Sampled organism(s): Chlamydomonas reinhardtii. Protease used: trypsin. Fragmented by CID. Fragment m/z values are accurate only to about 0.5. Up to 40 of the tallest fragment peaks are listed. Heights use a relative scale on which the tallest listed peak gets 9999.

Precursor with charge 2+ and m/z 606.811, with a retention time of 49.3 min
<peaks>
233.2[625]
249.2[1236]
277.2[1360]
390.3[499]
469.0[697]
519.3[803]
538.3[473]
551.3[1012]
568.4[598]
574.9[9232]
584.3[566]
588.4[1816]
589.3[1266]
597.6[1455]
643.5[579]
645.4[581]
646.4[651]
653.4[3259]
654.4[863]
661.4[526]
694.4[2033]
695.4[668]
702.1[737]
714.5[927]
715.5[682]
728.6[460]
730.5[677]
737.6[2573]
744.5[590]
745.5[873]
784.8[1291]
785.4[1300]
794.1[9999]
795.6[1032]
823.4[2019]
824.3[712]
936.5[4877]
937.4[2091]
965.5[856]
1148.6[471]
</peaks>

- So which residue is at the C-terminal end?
  Lysine [K].

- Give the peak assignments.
  936.5 (y8), 694.4 (y6), 823.4 (y7), 597.6 (precursor-H2O^2), 277.2 (b2), 249.2 (a2), 519.3 (b4), 824.3 (y7 13C), 469.0 (y8^2), 695.4 (y6 13C), 390.3 (b3), 538.3 (y4)

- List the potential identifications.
  YLLEGVDFEK - 99%

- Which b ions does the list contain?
  b2, b3 and b4.